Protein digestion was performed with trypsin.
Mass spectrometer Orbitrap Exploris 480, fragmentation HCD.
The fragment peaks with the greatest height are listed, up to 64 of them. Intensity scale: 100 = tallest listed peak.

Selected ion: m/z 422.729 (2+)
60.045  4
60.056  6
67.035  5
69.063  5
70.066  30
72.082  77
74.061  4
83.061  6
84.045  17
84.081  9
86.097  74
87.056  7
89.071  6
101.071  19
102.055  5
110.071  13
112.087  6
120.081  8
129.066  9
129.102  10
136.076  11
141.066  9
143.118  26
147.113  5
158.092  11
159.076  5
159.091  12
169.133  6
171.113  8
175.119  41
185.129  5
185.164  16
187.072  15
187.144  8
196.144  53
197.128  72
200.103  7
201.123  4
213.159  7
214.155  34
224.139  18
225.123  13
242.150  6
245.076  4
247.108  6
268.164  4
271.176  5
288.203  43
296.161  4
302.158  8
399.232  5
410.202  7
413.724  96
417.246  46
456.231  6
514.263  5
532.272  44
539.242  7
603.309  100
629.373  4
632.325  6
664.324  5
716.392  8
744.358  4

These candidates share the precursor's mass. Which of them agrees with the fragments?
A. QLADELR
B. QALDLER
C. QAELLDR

Answer A: QLADELR. Per candidate, the matched b and y ions number 8 for A, 5 for B and 3 for C.

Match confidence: 99%
Identified fragments: {"y1": 175.12, "y2": 288.20, "y3": 417.25, "y4": 532.27, "y5": 603.31, "y5^2": 302.16, "y6": 716.39, "b2": 242.15, "y1-17": 158.09, "y2-17": 271.18, "y3-18": 399.23, "y4-18": 514.26, "b2-18": 224.14, "b2-17": 225.12, "b3-17": 296.16, "b4-18": 410.20, "b5-18": 539.24, "a1": 101.07, "a2": 214.16, "prec-18^2": 413.72, "int. AD-28": 159.08, "int. LA": 185.13, "int. AD": 187.07, "int. DE": 245.08, "immonium E-18": 84.05, "immonium L/I": 86.10, "immonium E": 102.06, "immonium R-17": 112.09}